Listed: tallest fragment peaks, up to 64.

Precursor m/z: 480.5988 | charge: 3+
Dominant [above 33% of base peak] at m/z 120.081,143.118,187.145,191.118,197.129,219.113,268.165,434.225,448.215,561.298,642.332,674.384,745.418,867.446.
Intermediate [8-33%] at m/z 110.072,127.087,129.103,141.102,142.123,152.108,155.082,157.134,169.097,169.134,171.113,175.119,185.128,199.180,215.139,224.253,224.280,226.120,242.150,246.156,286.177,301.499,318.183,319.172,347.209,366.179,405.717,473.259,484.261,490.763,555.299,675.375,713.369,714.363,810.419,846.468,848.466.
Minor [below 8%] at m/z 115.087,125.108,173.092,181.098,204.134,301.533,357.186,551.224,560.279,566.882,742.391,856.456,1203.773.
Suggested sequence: AFVAALGPASAHTAR, 99%
PTMs: none
Molecular formula: C64H102N20O18
Calculated monoisotopic mass: 1438.7681 Da
Precursor error: +4.5 ppm
Matched intensity: 44%
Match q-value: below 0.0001
Precursor neutral mass: 1438.775 Da
Interpreted peaks:
  120.081 immonium F
  191.118 a2
  219.113 b2
  867.446 y9
  268.165 int LGP
  434.225 y9++
  642.332 y6
  405.717 y8++
  713.369 y7
  810.419 y8
  175.119 y1
  242.150 int VAA
  555.299 y5
  318.183 b3
  484.261 y4
  110.072 immonium H
  490.763 y10++
  226.120 int GPA
  246.156 y2
  347.209 y3
  357.186 y7++

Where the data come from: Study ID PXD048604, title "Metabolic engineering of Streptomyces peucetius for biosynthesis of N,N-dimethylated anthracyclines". The sample material stems from Streptomyces peucetius subsp. caesius. Digested with trypsin. How were the spectra acquired? On Q Exactive HF, using HCD.